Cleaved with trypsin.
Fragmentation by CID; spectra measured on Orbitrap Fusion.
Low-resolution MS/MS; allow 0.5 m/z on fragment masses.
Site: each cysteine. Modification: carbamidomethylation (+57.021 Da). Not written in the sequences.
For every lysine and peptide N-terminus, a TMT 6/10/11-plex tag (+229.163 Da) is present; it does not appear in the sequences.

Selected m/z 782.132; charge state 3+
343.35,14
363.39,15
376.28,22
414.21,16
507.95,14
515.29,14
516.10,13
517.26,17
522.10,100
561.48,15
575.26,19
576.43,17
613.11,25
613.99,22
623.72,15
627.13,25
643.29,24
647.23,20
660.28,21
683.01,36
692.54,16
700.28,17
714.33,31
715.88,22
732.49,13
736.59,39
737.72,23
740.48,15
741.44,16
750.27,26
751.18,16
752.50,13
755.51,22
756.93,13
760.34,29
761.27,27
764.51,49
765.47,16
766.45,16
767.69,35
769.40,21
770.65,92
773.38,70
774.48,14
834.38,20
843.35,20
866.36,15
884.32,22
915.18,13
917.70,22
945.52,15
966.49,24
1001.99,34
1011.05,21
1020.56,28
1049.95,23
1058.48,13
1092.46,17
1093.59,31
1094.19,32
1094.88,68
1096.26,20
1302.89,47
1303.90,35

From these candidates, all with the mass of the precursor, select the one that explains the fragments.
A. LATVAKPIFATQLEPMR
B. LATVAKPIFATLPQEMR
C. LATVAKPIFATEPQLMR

It's B: LATVAKPIFATLPQEMR. For the b and y ions, the match counts are 16 for A, 18 for B and 16 for C.

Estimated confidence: confident, 99%
Peak assignments: 343.35: b1, 414.21: b2, 515.29: b3, 522.10: b6 2+, 627.13: b8 2+, 660.28: y5, 773.38: y6, 774.48: y6 13C, 843.35: b12 2+, 866.36: y13 2+, 945.52: y8, 966.49: y15 2+, 1001.99: y16 2+, 1020.56: b15 2+, 1092.46: y9, 1302.89: y11, 1303.90: y11 13C